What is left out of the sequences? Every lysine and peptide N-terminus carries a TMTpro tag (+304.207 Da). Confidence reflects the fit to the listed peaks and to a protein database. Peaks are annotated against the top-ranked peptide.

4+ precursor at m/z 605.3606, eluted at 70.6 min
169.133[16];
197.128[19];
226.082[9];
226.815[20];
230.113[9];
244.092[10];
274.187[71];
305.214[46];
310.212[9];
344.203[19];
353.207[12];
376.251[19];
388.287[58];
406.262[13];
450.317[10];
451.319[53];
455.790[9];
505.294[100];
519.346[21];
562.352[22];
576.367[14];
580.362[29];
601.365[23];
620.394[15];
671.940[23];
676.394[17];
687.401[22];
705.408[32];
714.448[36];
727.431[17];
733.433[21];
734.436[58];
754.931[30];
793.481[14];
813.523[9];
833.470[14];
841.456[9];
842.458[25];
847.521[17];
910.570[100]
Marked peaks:
internal-PV-CO 169.133
internal-PV 197.128
internal-NE-H2O 226.082
internal-TQ 230.113
internal-NE 244.092
y2 274.187
whole tag 305.214
internal-PVI 310.212
b1 376.251
y8^2+ 455.790
b2 505.294
internal-EK 562.352
a3 576.367
y5 601.365
y9^2+ 671.940
internal-NEK 676.394
b4-H2O 687.401
b4 705.408
y6 714.448
b8^2+ 754.931
y11^2+ 793.481
y7 813.523
b5 833.470
y8 910.570
Peptide: AEVTQNEKPVIVLDVR, secure
Chemical formula: C95[13C]14H186N24[15N]4O32; Bond coverage: 10 of 15; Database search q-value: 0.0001; Protein match: Thiosulfate sulfurtransferase (sseA, Q6MKQ0); Location: 176-191; Protein's organism: Bdellovibrio bacteriovorus; Neutral mass: 2417.413 Da

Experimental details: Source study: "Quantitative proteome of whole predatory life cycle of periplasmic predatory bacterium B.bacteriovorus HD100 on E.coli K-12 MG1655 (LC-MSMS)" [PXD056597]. Taxon: Bdellovibrio bacteriovorus HD100. The sample: strain: HD100 and K-12 MG1655; material: cell pellet; genotype: wild type; medium: Ca/HEPES buffer. Proteins were cut into peptides with trypsin. The experiment used Orbitrap Fusion Lumos as its mass spectrometer.